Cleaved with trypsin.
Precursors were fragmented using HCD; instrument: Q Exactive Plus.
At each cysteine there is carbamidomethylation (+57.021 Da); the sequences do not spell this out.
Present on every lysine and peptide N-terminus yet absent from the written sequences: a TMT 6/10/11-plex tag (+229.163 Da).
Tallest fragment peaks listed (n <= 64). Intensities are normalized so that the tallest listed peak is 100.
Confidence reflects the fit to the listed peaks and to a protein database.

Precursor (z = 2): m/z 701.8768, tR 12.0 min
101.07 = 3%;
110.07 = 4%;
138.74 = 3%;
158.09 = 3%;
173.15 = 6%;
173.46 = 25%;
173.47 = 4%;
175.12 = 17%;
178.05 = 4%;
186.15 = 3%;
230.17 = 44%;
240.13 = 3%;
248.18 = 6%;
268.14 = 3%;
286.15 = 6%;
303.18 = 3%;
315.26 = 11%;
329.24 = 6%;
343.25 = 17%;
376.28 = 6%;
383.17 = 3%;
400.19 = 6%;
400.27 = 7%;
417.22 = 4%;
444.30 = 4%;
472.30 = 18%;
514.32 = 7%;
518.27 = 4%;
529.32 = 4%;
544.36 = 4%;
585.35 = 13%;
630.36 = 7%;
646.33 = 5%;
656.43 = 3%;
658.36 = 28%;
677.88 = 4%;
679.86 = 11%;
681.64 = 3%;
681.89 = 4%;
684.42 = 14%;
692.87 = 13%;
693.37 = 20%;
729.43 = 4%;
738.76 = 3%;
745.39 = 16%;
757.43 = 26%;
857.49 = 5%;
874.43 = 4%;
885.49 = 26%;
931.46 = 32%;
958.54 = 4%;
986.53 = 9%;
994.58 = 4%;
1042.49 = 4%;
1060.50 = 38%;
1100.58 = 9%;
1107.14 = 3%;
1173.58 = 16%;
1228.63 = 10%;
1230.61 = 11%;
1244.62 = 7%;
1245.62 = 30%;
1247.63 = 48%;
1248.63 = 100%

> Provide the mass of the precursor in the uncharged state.
Mass (neutral) 1401.739 Da, computed as (m/z − 1.00728) × 2.

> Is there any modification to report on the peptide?
None to report.

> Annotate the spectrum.
y1 +R 175.12, y2 +Q 303.18, y3 +N 417.22, y4 +T 518.27, y5 +Q 646.33, y6 +V 745.39, y7 +E 874.43, y8 +G 931.46, y9 +E 1060.50, b1 +L 343.25, b2 +E 472.30, b3 +G 529.32, b4 +E 658.36, b5 +V 757.43, b6 +Q 885.49, b7 +T 986.53, b8 +N 1100.58, b9 +Q 1228.63, y1-NH3 158.09, y2-NH3 286.15, y3-NH3 400.19, y9-H2O 1042.49, a1 315.26, a2 444.30, a4 630.36, a5 729.43, a6 857.49, a7 958.54, p-H2O^2 692.87, p-NH3^2 693.37, imm. Q 101.07, cleaved tag 230.17

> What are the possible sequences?
LEGEVQTNQR (confidence 0.99)

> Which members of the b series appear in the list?
b1, b2, b3, b4, b5, b6, b7, b8 and b9.

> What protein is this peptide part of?
Ribonuclease H (CTHT_0047370, G0S9W0, Chaetomium thermophilum), residues 224 to 233.

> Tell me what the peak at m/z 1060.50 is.
That peak, m/z 1060.50, is y9: the last 9 residues (EGEVQTNQR), charge 1+.

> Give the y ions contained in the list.
y1, y2, y3, y4, y5, y6, y7, y8 and y9.